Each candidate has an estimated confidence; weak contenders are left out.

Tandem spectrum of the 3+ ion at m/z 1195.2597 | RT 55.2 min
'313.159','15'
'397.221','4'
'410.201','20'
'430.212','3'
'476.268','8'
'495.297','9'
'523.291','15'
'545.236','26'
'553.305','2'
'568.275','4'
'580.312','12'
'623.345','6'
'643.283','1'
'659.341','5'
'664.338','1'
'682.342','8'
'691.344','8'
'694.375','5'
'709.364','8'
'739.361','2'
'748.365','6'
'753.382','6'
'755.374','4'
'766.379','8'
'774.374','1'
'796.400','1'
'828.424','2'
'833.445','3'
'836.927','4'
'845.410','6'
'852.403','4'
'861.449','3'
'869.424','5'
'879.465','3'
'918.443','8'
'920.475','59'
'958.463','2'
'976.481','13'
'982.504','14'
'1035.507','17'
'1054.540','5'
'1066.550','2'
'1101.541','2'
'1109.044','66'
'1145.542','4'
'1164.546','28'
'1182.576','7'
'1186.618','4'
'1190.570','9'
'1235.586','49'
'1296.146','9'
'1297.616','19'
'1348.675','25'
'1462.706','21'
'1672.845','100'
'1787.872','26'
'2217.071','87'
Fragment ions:
476.268 y4
623.345 y5
694.375 y6
920.475 y8
1035.507 y9
1164.546 y10
1235.586 y11
1348.675 y12
1462.706 y13
1672.845 y15
836.927 y15++
1787.872 y16
2217.071 y21
1109.044 y21++
1190.570 y22++
410.201 b5
523.291 b6
580.312 b7
709.364 b8
766.379 b9
879.465 b10
828.424 y15-NH3++
691.344 b8-H2O
748.365 b9-H2O
861.449 b10-H2O
976.481 b11-H2O
1186.618 b13-H2O
495.297 a6
430.212 int PGGAF
545.236 int PGGAFD
Candidate sequences:
- (fo)-IGGGPLGEGLDPLYPGGAFDPLNLAEDPEAFSELK (prob. 0.85)
Mods: formylation on the N-terminus; Theoretical neutral mass: 3582.7406 Da; Precursor mass error: +4.6 ppm; Cleavages seen: 19 of 34; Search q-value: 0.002; Residues whose order the peaks leave open: I1-P5, D11-L13, P15-F19, P21-L22, P28-E29, S32-K35

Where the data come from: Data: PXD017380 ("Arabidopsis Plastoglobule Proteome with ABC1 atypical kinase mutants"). Sample species: Arabidopsis thaliana. Experimental condition: strain: Col-0; time: 2.5 weeks growth; medium: soil, 16 hour photoperiod. Digestion was done with trypsin. Acquisition instrument: Q Exactive.